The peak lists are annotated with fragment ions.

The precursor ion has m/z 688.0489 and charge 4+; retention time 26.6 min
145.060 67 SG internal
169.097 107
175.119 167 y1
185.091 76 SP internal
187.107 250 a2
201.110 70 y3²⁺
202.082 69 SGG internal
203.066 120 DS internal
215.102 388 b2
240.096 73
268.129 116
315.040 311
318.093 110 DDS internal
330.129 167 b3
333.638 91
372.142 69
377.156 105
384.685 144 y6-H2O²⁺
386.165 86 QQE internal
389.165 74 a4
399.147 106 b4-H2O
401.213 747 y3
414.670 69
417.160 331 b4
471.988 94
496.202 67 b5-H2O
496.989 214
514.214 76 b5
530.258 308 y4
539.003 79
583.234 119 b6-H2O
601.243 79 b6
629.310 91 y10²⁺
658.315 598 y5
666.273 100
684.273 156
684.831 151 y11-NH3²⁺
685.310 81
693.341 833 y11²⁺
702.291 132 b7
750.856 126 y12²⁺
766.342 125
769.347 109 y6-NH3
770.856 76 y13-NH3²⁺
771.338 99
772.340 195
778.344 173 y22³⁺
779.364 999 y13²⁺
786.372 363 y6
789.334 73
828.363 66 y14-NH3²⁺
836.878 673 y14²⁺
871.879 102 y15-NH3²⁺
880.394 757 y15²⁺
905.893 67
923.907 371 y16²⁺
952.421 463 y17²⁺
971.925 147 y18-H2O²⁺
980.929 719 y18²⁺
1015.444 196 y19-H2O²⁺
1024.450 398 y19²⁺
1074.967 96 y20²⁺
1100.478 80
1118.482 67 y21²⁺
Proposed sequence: VDDSPSTSGGSSDGDQRESVQQEPER [0.99]
Precursor error: -1.5 ppm | Explained intensity: 83%

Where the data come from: Sample: Homo sapiens. Digestion protease: trypsin. Note that fragmentation was by HCD.